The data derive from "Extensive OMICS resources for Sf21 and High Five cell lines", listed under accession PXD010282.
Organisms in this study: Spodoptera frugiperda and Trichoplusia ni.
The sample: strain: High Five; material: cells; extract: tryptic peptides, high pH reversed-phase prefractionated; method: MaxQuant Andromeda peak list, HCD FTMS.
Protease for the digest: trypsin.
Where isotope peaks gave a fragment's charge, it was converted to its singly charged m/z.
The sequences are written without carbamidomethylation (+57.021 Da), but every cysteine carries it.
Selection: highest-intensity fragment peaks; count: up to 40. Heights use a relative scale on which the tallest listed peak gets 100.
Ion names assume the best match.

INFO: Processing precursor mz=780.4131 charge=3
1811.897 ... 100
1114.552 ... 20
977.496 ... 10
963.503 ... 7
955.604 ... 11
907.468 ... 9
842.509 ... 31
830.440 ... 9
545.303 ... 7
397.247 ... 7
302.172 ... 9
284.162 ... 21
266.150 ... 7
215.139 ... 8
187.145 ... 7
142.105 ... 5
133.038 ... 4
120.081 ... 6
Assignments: immonium F (120.081); a2 (187.145); b2 (215.139); b3-18 (284.162); b3 (302.172); b4-18 (397.247); y5 (545.303); y8 (830.440); y9 (977.496); y10 (1114.552); y16 (1811.897)
Putative peptide: LTSLLPTIEEQHFAVDATPTR [high]
Share of listed intensity explained: 73%; Cleavages seen: 7 of 20; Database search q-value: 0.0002; Residues whose order the peaks leave open: L1-T2, P6-Q11, A14-D16, A17-R21